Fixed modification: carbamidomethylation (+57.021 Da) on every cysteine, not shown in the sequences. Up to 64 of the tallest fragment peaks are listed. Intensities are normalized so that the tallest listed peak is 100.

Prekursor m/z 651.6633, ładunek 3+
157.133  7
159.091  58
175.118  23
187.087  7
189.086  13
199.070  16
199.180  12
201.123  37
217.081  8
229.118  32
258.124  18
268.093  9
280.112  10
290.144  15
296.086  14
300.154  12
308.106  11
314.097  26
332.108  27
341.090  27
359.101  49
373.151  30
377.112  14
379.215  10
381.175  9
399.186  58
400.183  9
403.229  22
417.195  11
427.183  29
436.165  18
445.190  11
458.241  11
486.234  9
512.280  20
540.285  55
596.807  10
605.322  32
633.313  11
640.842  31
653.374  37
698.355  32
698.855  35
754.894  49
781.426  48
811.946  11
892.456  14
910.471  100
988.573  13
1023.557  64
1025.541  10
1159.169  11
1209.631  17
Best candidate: ESDILDAWLEQLHLDR
Confidence in the match: confident, 99%
Calculated mass: 1951.9640 Da
Matched intensity: 74%
Bond coverage: 14 of 15
Residues whose order the peaks leave open: E1-S2
Peak identities:
910.47: y7
1023.56: y8
159.09: immonium W
540.29: y4
754.89: y12++
781.43: y6
201.12: int DI-CO
653.37: y5
698.86: y11++ iso1
698.36: y11++
605.32: y9++
229.12: int DI
640.84: y10++
373.15: int DAW
427.18: b4-H2O
332.11: b3
314.10: b3-H2O
175.12: y1
403.23: y3
512.28: y8++
258.12: int AW
1209.63: y9
199.07: b2-H2O
290.14: y2
892.46: y7-H2O
189.09: a2
300.15: int LDA
445.19: b4
417.20: a4
596.81: y9-NH3++
486.23: int LDAW
217.08: b2

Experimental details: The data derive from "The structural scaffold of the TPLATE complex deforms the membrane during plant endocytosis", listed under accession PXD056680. The sample analysed here came from Arabidopsis thaliana. Digestion protease: trypsin.